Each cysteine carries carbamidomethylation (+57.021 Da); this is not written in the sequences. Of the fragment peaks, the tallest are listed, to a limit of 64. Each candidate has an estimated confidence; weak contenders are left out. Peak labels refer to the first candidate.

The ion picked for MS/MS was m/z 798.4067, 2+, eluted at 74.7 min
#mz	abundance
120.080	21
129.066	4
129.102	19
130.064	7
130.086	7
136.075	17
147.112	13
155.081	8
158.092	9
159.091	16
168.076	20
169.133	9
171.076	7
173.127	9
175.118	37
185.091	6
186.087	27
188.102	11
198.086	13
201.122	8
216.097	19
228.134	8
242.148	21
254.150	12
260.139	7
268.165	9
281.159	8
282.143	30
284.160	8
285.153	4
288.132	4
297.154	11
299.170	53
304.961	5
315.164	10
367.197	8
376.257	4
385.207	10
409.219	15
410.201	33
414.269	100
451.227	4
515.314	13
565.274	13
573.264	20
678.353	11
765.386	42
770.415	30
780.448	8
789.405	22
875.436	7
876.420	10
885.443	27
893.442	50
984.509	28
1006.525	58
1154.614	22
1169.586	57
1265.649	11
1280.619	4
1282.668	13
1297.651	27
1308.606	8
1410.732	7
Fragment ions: y_8 at 1006.525, y_9 at 1169.586, b_3 at 299.170, y_7 at 893.442, y_6 at 765.386, y_1 at 175.118, b_4-17 at 410.201, b_3-17 at 282.143, y_10 at 1297.651, b_2 at 186.087, p-18^2 at 789.405, internal-LQ at 242.148, immonium F at 120.080, b_5-17 at 573.264, b_2-18 at 168.076, internal-QS at 216.097, immonium Y at 136.075, b_4-18 at 409.219, y_4 at 565.274, internal-QS-18 at 198.086, internal-SLN-18 at 297.154, y_5 at 678.353, internal-QS-28 at 188.102, y_7-17 at 876.420, internal-SLN at 315.164, internal-SL-28 at 173.127, a_2 at 158.092, internal-SL at 201.122, b_3-18 at 281.159, internal-LN at 228.134, y_11 at 1410.732, y_7-18 at 875.436, y_10-17 at 1280.619, y_3 at 451.227
Best candidate: QGLQYLQSLNFER
Assignment confidence: 99%
Formula: C71H110N20O22; Theoretical neutral mass: 1594.8104 Da; Precursor mass error: -7.2 ppm; Protein match: RNA polymerase I-specific transcription initiation factor RRN3 (Rrn3, B2RS91); Residues: 479-491; Organism: Mus musculus; Observed mass: 1594.799 Da; Order not shown by the fragments: Q1-G2, F11-E12

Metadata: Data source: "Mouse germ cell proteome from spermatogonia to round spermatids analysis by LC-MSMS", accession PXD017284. The sample analysed here came from Mus musculus. The proteins were cleaved with trypsin. The fragmentation method was HCD, and the measurements were made on Q Exactive HF.